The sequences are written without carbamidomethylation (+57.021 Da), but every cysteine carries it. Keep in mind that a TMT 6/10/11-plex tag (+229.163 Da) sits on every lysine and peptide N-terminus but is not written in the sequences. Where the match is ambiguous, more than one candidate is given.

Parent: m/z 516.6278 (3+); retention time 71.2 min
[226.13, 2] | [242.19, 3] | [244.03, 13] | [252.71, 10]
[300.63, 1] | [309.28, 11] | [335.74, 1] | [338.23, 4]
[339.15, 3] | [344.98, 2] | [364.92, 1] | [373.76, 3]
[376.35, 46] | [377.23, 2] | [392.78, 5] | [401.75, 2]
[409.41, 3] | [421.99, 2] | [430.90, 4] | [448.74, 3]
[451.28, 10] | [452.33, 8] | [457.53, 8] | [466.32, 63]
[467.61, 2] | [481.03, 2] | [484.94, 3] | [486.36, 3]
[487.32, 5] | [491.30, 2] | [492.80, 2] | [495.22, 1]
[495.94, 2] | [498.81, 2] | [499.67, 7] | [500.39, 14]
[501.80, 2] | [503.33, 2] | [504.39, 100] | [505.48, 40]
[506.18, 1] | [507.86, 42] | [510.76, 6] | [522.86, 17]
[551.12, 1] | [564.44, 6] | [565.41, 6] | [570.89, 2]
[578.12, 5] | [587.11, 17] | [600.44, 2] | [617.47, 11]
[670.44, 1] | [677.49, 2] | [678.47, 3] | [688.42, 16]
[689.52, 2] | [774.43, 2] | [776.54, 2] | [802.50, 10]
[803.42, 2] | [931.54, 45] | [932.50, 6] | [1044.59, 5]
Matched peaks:
| m/z | ion |
|---|---|
| 376.35 | y_1 +K |
| 504.39 | y_2 +Q |
| 252.71 | y_2(2+) |
| 617.47 | y_3 +L |
| 309.28 | y_3(2+) |
| 373.76 | y_4(2+) +E |
| 430.90 | y_5(2+) +N |
| 688.42 | b_4 |
| 344.98 | b_4(2+) |
| 802.50 | b_5 +N |
| 401.75 | b_5(2+) |
| 931.54 | b_6 +E |
| 466.32 | b_6(2+) |
| 1044.59 | b_7 +L |
| 522.86 | b_7(2+) |
| 486.36 | y_2-H2O |
| 487.32 | y_2-NH3 |
| 392.78 | b_5-H2O(2+) |
| 457.53 | b_6-H2O(2+) |
| 587.11 | b_8(2+) or y_8-NH3(2+) |
| 377.23 | y_1 isotope |
| 505.48 | y_2 isotope |
| 689.52 | b_4 isotope |
| 803.42 | b_5 isotope |
| 932.50 | b_6 isotope |
Suggested sequence: EN[Deamidated]LTNELQK
Confidence in the match: 95%
Mass error: +0.5 ppm | Cleavages seen: 5 of 8 | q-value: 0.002 | Taxon: Homo sapiens | Measured neutral mass: 1546.862 Da

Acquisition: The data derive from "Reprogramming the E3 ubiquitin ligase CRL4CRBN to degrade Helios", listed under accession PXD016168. Taxonomy: Homo sapiens. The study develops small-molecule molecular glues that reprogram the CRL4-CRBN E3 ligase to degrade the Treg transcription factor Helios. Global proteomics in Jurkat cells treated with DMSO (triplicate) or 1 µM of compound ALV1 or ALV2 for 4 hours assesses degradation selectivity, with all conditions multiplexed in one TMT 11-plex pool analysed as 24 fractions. The sample: run type: fraction series; strain: Jurkat; material: cells; health: T-cell acute lymphoblastic leukemia cell line; time: 4 hours; tmt channels: vehicle (DMSO) x3, ALV1 1 µM, ALV2 1 µM; fraction: 12. Digestion enzyme: trypsin. The instrument was Orbitrap Fusion Lumos, and the fragmentation method was CID. Expect fragment mass errors of up to 0.5 m/z.